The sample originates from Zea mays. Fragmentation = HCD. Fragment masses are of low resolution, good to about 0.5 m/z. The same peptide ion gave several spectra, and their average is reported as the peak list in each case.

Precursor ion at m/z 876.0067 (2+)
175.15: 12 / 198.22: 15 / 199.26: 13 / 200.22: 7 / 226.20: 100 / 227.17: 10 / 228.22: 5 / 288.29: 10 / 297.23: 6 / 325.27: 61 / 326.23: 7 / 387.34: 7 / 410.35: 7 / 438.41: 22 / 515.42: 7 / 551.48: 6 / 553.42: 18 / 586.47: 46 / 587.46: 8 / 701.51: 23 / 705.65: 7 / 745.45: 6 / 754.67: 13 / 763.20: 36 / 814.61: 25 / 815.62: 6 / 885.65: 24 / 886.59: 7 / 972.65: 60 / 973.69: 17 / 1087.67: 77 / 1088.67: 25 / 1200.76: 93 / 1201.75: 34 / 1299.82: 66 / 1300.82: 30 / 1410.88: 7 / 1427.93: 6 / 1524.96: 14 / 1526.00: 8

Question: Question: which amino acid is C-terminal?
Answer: It is arginine (R).

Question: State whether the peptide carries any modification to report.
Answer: Modifications to report: none.

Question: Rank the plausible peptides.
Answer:
1. LLPQVLDSALDAQVLR, probability 99%

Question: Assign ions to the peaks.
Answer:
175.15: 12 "y1" / 198.22: 15 "none" / 199.26: 13 "none" / 200.22: 7 "none" / 226.20: 100 "none" / 227.17: 10 "none" / 228.22: 5 "none" / 288.29: 10 "y2" / 297.23: 6 "none" / 325.27: 61 "none" / 326.23: 7 "none" / 387.34: 7 "y3" / 410.35: 7 "none" / 438.41: 22 "none" / 515.42: 7 "y4" / 551.48: 6 "b5" / 553.42: 18 "none" / 586.47: 46 "y5" / 587.46: 8 "y5 isotope" / 701.51: 23 "y6" / 705.65: 7 "y13-H2O++" / 745.45: 6 "none" / 754.67: 13 "none" / 763.20: 36 "y14++" / 814.61: 25 "y7" / 815.62: 6 "y7 isotope" / 885.65: 24 "y8" / 886.59: 7 "y8 isotope" / 972.65: 60 "y9" / 973.69: 17 "y9 isotope" / 1087.67: 77 "y10" / 1088.67: 25 "y10 isotope" / 1200.76: 93 "y11" / 1201.75: 34 "y11 isotope" / 1299.82: 66 "y12" / 1300.82: 30 "y12 isotope" / 1410.88: 7 "y13-NH3" / 1427.93: 6 "y13" / 1524.96: 14 "y14" / 1526.00: 8 "y14 isotope"